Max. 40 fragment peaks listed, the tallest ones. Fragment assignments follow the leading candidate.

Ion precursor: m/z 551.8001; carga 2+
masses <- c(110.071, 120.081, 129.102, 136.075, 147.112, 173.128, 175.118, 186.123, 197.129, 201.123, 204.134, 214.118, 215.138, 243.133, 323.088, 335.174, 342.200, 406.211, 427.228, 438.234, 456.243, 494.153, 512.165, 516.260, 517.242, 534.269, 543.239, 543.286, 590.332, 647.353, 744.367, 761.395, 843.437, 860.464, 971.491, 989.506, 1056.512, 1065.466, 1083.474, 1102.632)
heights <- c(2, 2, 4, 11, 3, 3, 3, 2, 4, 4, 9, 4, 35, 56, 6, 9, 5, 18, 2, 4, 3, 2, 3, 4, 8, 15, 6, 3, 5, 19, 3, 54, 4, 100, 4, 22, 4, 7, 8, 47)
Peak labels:
mz,ion
147.11,y1 +K
335.17,y2 +M(cam)
406.21,y3 +A
534.27,y4 +Q
647.35,y5 +L
761.40,y6 +N
860.46,y7 +V
989.51,y8 +E
243.13,b2 +LE
342.20,b3 +V
456.24,b4 +N
129.10,y1-H2O
516.26,y4-H2O
517.24,y4-NH3
744.37,y6-NH3
843.44,y7-NH3
971.49,y8-H2O
438.23,b4-H2O
215.14,a2
543.29,precursor-NH3(2+)
186.12,internal VN-CO
214.12,internal VN
427.23,internal NLQA
Possible sequences:
#1 LEVNLQAM(cam)K (confidence 0.55)
#2 LEVNLQAMK(cam) (confidence 0.15)
Too few site-determining ions to place the modification firmly.
Neutral mass: 1101.586 Da

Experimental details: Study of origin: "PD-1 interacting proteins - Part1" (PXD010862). The material is from Mus musculus. The study identifies proteins interacting with the coinhibitory receptor PD-1 in primary mouse CD4+ effector T cells by affinity purification of endogenously Twin-Strep-tagged PD-1 followed by mass spectrometry. Cells from PD-1-OST knock-in mice and from wild-type control mice were left unstimulated or treated with pervanadate for 2, 5 or 15 min, in three independent biological replicates. Experimental condition: material: CD4+ effector T cells; extract: Strep-Tactin affinity purification of PD-1 complexes. Enzymatic digestion was performed using trypsin. Note that the instrument was Orbitrap Fusion Lumos. Where isotope peaks gave a fragment's charge, it was converted to its singly charged m/z.